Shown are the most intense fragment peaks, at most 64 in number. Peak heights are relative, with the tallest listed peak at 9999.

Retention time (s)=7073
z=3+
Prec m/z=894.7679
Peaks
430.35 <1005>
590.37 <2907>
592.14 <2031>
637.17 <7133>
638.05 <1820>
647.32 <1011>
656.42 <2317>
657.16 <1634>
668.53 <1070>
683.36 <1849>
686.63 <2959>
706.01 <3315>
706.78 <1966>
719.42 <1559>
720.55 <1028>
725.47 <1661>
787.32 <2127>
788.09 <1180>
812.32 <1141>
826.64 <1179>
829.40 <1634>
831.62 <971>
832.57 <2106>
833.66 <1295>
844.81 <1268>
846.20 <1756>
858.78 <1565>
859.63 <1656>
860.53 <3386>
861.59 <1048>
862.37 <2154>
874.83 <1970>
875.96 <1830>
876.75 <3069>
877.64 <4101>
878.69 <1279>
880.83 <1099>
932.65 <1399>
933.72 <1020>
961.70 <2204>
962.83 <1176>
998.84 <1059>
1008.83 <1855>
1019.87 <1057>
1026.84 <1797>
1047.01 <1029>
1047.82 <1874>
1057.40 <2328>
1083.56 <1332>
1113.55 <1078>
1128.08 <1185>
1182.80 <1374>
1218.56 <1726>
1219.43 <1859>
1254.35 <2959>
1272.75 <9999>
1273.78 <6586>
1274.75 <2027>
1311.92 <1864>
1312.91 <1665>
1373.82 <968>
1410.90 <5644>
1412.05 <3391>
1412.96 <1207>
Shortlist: {"(+57.02)-LEGDLTGPSVGVEVPDVELEC(+57.02)PDAK": 0.25, "LEGD(+57.02)LTGPSVGVEVPDVELEC(+57.02)PDAK": 0.25, "LE(+57.02)GDLTGPSVGVEVPDVELEC(+57.02)PDAK": 0.20, "none of these": 0.30}
Peak annotations, taking the likeliest candidate:
m/z 430.35: y4
m/z 590.37: y5
m/z 592.14: b12^2
m/z 637.17: y11^2
m/z 656.42: b13^2
m/z 668.53: b6-18
m/z 686.63: y12^2 or b6
m/z 706.01: b14^2
m/z 719.42: y6
m/z 725.47: b7-18
m/z 812.32: b16^2
m/z 832.57: y7
m/z 833.66: y7 13C
m/z 961.70: y8
m/z 962.83: y8 13C
m/z 1026.84: b10
m/z 1083.56: b11
m/z 1182.80: b12
m/z 1272.75: y11
m/z 1273.78: y11 13C
m/z 1311.92: b13
m/z 1312.91: b13 13C
m/z 1410.90: b14
m/z 1412.05: b14 13C

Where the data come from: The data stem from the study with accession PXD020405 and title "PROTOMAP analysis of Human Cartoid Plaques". The sample was obtained from Homo sapiens. Digestion enzyme: trypsin. Fragmentation used: CID. Fragment masses are of low resolution, good to about 0.5 m/z.